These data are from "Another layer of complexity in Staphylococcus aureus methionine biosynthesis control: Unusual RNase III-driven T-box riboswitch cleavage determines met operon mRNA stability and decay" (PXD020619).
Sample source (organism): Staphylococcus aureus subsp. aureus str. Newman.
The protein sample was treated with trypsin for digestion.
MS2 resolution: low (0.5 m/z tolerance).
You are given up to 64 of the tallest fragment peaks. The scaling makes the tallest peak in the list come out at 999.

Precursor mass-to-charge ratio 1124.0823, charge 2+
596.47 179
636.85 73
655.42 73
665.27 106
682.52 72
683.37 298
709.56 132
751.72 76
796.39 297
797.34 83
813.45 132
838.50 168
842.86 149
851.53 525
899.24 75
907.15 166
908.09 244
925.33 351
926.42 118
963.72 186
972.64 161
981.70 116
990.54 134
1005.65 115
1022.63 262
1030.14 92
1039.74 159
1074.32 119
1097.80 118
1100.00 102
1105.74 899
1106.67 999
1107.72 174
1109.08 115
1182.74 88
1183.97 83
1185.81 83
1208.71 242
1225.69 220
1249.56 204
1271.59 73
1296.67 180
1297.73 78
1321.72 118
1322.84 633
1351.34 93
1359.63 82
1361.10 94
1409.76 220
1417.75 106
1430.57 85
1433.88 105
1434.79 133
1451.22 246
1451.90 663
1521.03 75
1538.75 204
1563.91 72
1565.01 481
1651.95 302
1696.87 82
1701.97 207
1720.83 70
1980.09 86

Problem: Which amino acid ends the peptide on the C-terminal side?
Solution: K, that is, lysine.

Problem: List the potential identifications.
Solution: STDELHLENGEALEISQLLK[Label:13C(6)15N(2)]
Estimated confidence: 99%
Other candidates: none

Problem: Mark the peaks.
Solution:
- y5, 596.47
- a6, 655.42
- b6-H2O, 665.27
- b6, 683.37
- y6, 709.56
- b7, 796.39
- b7 13C, 797.34
- y7, 838.50
- y15 2+, 851.53
- y16-H2O 2+, 899.24
- y16 2+, 908.09
- y17-H2O 2+, 963.72
- y17 2+, 972.64
- b18 2+, 990.54
- y9-NH3, 1005.65
- y9, 1022.63
- y18 2+, 1030.14
- y11, 1208.71
- b11, 1225.69
- b12, 1296.67
- b12 13C, 1297.73
- y12, 1322.84
- b13, 1409.76
- y13-H2O, 1433.88
- y13-NH3, 1434.79
- y13, 1451.90
- b14, 1538.75
- y14, 1565.01
- b15, 1651.95
- y15, 1701.97
- b16-H2O, 1720.83
- b18, 1980.09

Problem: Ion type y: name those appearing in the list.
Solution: y5, y6, y7, y9, y11, y12, y13, y14, y15, y16, y17 and y18.

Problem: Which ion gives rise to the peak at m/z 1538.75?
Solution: The peak at m/z 1538.75 is b14: the first 14 residues (STDELHLENGEALE), charge 1+.

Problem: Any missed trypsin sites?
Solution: Zero missed sites.